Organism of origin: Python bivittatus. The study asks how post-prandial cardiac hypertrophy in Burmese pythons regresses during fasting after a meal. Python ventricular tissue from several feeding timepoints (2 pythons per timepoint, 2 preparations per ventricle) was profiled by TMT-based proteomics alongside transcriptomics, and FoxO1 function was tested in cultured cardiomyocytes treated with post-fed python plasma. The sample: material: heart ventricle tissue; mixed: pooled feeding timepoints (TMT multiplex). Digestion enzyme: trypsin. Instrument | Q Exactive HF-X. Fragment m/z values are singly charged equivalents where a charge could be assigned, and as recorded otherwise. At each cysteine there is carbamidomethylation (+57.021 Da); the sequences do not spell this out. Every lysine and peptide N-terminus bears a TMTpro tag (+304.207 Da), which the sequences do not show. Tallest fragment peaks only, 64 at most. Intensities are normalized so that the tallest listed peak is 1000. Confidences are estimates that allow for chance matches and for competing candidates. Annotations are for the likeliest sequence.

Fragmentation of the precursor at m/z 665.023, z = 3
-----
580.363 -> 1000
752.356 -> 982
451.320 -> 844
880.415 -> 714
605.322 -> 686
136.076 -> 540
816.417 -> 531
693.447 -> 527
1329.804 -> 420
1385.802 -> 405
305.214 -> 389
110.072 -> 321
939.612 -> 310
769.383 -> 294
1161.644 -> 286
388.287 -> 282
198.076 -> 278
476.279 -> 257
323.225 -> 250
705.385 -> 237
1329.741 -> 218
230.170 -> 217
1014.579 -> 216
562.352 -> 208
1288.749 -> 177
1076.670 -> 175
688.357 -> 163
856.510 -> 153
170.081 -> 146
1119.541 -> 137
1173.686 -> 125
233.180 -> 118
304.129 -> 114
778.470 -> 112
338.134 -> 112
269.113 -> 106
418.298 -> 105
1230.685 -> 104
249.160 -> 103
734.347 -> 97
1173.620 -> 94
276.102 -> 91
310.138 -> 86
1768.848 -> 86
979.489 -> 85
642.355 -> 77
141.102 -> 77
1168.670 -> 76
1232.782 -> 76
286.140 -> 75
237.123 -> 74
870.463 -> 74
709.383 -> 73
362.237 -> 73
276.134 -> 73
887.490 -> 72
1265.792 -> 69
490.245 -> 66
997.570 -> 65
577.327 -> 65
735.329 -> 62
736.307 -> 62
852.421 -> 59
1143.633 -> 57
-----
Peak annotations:
| m/z | ion |
|---|---|
| 136.076 | immonium Y |
| 276.102 | internal M[+15.9949]Q |
| 305.214 | tag ion |
| 362.237 | b1 |
| 451.320 | y1 |
| 476.279 | b2 |
| 562.352 | y2-H2O |
| 577.327 | a3 |
| 580.363 | y2 |
| 605.322 | b3 |
| 688.357 | b4-CH4SO |
| 693.447 | y3 |
| 734.347 | b4-H2O |
| 735.329 | b4-NH3 |
| 752.356 | b4 |
| 816.417 | y11^2 |
| 852.421 | a5 |
| 856.510 | y4 |
| 880.415 | b5 |
| 979.489 | b6 |
| 1014.579 | y6 |
| 1119.541 | b8-H2O |
Top hit: GNEM[+15.9949]QVGTYIEK
Conf.: very high, 99%
Close rivals: none in contention
Formula: C74[13C]14H143N17[15N]4O28S; Calculated mass: 1992.0483 Da; Explained intensity: 55%; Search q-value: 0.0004; Taxon: Python bivittatus